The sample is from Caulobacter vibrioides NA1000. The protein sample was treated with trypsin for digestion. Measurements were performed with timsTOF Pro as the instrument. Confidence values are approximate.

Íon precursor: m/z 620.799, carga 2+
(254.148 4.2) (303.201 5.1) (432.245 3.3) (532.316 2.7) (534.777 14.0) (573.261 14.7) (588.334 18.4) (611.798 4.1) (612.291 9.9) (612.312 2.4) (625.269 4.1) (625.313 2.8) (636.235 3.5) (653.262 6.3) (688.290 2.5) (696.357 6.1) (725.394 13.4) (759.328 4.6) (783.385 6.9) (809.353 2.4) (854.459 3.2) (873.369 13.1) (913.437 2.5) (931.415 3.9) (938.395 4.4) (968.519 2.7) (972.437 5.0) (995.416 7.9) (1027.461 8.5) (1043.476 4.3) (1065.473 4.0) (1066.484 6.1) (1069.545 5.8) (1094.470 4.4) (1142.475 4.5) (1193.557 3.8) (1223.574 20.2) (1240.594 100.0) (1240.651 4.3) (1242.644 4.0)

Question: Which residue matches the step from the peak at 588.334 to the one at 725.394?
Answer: Measured gap 137.060 versus residue mass 137.059: a match to histidine (H).

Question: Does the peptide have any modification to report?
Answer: No.

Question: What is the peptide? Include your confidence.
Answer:
1. GDTNQHGVEGVK, confident

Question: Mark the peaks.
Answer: y3 at 303.20, y4 at 432.25, y6 at 588.33, y7 at 725.39, y10++ at 534.78, b6 at 653.26, b8 at 809.35, b9 at 938.40, b10 at 995.42, b6-NH3 at 636.24, a6 at 625.27, prec-H2O++ at 611.80, prec-NH3++ at 612.29, prec at 1240.59

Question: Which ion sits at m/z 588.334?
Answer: The peak at m/z 588.334 is the ion y6, which here means the last 6 residues (GVEGVK), charge 1+.

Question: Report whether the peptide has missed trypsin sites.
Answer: No.